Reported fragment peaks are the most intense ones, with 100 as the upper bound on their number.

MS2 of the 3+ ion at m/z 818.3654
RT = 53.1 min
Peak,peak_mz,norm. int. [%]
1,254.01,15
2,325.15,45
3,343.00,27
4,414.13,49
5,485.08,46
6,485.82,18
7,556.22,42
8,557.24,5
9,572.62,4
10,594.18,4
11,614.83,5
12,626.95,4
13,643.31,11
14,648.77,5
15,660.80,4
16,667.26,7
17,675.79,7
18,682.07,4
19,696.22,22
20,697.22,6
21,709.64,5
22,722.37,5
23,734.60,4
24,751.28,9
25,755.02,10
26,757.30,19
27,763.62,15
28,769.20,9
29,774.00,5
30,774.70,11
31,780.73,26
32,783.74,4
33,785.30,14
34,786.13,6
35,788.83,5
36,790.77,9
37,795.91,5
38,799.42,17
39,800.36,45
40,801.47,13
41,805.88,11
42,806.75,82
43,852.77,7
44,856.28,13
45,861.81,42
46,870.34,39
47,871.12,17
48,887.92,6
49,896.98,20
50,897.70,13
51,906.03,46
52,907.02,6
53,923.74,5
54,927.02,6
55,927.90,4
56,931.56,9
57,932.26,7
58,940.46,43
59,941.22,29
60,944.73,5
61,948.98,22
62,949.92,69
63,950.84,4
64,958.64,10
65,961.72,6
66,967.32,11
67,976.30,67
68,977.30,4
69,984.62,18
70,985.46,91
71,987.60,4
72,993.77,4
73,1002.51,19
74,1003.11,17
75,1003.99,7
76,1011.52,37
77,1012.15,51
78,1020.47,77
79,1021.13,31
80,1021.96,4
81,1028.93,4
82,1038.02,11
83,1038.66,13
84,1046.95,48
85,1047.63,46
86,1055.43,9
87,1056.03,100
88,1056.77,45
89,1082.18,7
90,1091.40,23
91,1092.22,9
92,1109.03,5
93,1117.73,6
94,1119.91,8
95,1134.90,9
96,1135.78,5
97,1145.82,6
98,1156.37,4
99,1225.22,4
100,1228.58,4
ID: MPRQFAPQSLYNM[Oxidation]MGEAYM[Oxidation]R
Reliability: low, 60%
Other candidates: MPRQFAPQSLYNMM[Oxidation]GEAYM[Oxidation]R (very low, 35%)
Localization is not certain.
Source protein: Protein O-mannosyl-transferase TMTC2 (TMTC2, Q8N394)
Species: Homo sapiens
Measured neutral mass: 2452.074 Da
Matched peaks, assuming the first: 485.08 y3; 556.22 y4; 557.24 y4 13C; 643.31 b5-17; 667.26 y5-18; 790.77 b13^2; 856.28 b14^2 or y7-17; 861.81 y14^2; 897.70 y15^2; 940.46 b16-18^2; 949.92 b16^2; 1020.47 y8

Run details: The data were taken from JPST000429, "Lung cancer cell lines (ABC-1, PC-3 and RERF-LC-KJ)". Sample species: Homo sapiens. Recorded for this sample: strain: PC-3; material: cells; health: lung adenocarcinoma. Protease: trypsin. The measurements used LTQ Orbitrap as the mass spectrometer and CID for fragmentation. Low-resolution MS/MS; allow 0.5 m/z on fragment masses.